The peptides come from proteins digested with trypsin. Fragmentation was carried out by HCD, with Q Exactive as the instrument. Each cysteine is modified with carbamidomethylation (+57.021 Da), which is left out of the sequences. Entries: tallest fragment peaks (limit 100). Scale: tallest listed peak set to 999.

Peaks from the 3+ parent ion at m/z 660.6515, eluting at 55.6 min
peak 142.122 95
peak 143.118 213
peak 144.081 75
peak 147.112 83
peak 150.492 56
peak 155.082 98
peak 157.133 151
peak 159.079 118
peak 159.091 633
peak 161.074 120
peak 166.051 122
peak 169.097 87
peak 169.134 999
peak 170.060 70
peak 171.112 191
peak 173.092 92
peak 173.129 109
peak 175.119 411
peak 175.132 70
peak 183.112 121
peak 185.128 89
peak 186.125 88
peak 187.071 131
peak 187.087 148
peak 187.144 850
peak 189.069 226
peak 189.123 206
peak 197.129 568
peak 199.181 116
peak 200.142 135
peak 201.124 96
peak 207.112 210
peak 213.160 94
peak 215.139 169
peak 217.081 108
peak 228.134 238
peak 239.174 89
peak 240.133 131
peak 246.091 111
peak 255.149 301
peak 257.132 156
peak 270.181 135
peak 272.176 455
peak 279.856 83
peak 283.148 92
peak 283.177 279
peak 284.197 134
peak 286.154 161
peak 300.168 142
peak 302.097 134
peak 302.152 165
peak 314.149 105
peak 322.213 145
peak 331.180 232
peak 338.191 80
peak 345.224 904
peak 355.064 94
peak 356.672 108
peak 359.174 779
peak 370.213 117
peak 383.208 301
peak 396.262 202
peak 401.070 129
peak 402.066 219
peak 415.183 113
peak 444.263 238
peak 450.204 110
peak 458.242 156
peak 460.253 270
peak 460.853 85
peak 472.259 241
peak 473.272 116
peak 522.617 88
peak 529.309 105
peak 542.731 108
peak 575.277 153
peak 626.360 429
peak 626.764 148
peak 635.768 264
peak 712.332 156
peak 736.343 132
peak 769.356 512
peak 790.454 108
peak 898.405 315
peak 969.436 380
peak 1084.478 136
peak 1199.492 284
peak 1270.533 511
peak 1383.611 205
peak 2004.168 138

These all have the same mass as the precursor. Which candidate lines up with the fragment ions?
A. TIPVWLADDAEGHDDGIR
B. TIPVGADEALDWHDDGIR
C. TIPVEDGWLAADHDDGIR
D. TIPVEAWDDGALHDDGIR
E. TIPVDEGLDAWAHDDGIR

Option A. The b and y ions that match come to 15 for A, 8 for B, 9 for C, 8 for D and 8 for E.

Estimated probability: 99%
What each peak is:
175.119 → y1
345.224 → y3
460.253 → y4
575.277 → y5
712.332 → y6
356.672 → y6^2
769.356 → y7
898.405 → y8
969.436 → y9
542.731 → y10^2
1199.492 → y11
1270.533 → y12
635.768 → y12^2
1383.611 → y13
215.139 → b2
626.764 → y12-H2O^2
197.129 → b2-H2O
187.144 → a2
284.197 → a3
302.097 → internal-ADD
383.208 → internal-PVW
415.183 → internal-LADD
159.091 → Imm-W